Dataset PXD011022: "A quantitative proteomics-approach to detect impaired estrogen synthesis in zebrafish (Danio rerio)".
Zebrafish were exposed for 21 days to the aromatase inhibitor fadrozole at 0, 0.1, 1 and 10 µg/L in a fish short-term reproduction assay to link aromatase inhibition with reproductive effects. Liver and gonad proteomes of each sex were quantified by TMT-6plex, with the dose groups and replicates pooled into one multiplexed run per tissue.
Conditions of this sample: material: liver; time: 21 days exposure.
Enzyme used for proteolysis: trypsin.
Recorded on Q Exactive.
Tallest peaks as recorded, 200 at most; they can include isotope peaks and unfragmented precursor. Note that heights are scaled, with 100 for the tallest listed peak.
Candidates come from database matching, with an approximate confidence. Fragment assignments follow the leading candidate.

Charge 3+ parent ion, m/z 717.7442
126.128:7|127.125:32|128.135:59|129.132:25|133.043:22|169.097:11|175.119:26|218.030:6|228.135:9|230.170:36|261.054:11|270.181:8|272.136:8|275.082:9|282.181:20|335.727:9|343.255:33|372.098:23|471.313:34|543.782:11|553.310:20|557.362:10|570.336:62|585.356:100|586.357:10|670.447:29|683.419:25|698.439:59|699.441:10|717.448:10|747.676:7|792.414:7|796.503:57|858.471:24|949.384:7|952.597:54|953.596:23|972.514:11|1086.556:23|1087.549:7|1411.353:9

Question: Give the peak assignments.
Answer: 175.119 -> y1 +R, 570.336 -> y5, 683.419 -> y6 +I, 796.503 -> y7 +I, 952.597 -> y9 +GV, 343.255 -> b1 +(tmt)-I, 471.313 -> b2 +Q, 585.356 -> b3 +N, 698.439 -> b4 +I, 858.471 -> b5 +C(cam), 972.514 -> b6 +N, 1086.556 -> b7 +N, 272.136 -> y2-NH3, 553.310 -> y5-NH3, 557.362 -> a3, 670.447 -> a4, 169.097 -> PA internal, 228.135 -> NI internal, 270.181 -> LGV internal, 275.082 -> C(cam)N internal, 282.181 -> IPA internal, 133.043 -> immonium C(cam), 230.170 -> intact tag, 126.128 -> reporter, 127.125 -> reporter, 128.135 -> reporter, 129.132 -> reporter, 586.357 -> b3 M+1, 699.441 -> b4 M+1, 953.596 -> y9 M+1

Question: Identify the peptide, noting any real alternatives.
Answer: (tmt)-IQNIC(cam)NNLGVIIPAINR
Posterior probability: 99%
Other possibilities: none

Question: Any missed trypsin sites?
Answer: There are none.

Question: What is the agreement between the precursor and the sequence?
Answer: Expected m/z 717.7472; deviation -4.1 ppm.